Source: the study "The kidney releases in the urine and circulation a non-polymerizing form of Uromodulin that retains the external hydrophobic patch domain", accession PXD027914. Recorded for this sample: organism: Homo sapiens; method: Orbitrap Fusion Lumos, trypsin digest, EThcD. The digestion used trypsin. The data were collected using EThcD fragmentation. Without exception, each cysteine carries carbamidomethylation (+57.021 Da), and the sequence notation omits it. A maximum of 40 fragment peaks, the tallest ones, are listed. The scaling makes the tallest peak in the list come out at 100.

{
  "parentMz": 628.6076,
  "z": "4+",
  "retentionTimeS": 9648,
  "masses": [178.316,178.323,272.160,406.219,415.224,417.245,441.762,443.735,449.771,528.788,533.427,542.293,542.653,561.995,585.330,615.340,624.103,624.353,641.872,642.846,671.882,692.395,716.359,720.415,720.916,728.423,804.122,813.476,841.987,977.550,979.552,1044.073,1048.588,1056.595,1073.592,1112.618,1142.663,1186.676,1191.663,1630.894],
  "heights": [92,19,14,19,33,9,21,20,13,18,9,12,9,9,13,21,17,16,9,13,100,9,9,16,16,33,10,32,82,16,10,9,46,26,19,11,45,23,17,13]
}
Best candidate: SALQAASSIGGLILTTEAAIAEAPKK (90%)
Elemental formula: C110H191N29O37
Monoisotopic mass: 2510.3956 Da
Precursor mass error: +2.3 ppm
Intensity explained: 62%
Bonds covered: 11 of 25
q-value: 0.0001
Stretches of unproven order: S1-L3, G11-L12, T15-E17, A18-K25
What each peak is: {"272.16": "b3", "417.25": "c4", "441.76": "z9++", "449.77": "y9++", "542.29": "b6", "542.65": "y16+++", "615.34": "y12++", "624.10": "precursor-H2O++++", "624.35": "precursor-NH3++++", "671.88": "y13++", "716.36": "b8", "720.42": "z14++", "720.92": "z14++ isotope", "728.42": "y14++", "813.48": "y16++", "841.99": "y17++", "977.55": "z20++", "1048.59": "z22++", "1056.60": "y22++", "1073.59": "c12", "1186.68": "c13", "1191.66": "c25++", "1630.89": "c17"}